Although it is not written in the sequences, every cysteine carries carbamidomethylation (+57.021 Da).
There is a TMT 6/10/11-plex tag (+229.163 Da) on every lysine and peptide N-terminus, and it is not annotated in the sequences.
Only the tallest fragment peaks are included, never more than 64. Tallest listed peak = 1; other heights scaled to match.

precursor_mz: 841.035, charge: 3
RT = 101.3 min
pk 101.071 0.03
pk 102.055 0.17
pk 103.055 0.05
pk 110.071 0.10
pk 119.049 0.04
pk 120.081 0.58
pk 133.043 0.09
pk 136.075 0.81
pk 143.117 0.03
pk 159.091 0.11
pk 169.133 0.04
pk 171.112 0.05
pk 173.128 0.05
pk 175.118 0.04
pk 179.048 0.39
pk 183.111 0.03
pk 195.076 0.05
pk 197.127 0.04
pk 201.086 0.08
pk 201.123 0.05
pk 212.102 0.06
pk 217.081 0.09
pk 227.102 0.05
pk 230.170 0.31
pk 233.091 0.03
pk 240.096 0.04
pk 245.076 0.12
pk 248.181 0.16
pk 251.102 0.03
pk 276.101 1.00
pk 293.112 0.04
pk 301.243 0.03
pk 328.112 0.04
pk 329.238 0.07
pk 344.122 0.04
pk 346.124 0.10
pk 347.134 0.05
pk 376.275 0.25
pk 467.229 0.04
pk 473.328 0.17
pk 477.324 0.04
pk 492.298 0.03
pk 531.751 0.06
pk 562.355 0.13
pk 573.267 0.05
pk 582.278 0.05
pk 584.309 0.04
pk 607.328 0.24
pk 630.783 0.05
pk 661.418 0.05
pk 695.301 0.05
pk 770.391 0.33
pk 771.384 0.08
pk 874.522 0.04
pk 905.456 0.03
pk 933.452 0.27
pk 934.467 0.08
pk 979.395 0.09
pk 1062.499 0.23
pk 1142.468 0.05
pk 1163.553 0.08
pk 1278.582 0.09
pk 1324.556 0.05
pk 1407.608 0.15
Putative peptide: VYDYYETDEFAVAEYSAPC, 99%
Molecular formula: C112[13C]4H158N21[15N]O39S; Calculated mass: 2520.0882 Da; Bonds covered: 12 of 18; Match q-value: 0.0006; Protein: Alpha-2-macroglobulin (A2M, Q7SIH1); Protein positions: 1485-1503; Taxon: Bos taurus
Fragment annotation: imm(E) (102.055), imm(F) (120.081), imm(C(cam)) (133.043), imm(Y) (136.075), internal-AV-CO (143.117), internal-AV (171.112), y(1)+ (179.048), internal-AE (201.086), internal-TD (217.081), whole tag (230.170), internal-YS-H2O (233.091), internal-DE (245.076), internal-YS (251.102), y(2)+ (276.101), internal-YE (293.112), a(1)+ (301.243), internal-ETD-H2O (328.112), b(1)+ (329.238), internal-ETD (346.124), y(3)+ (347.134), b(2)+ (492.298), b(3)+ (607.328), b(4)+ (770.391), a(5)+ (905.456), b(5)+ (933.452), b(6)+ (1062.499), b(7)+ (1163.553), b(8)+ (1278.582), b(9)+ (1407.608)

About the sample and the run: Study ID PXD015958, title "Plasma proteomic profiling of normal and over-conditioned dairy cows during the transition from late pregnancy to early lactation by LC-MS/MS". The sample was obtained from Bos taurus. The digesting enzyme was trypsin. The mass spectrometer was Q Exactive Plus.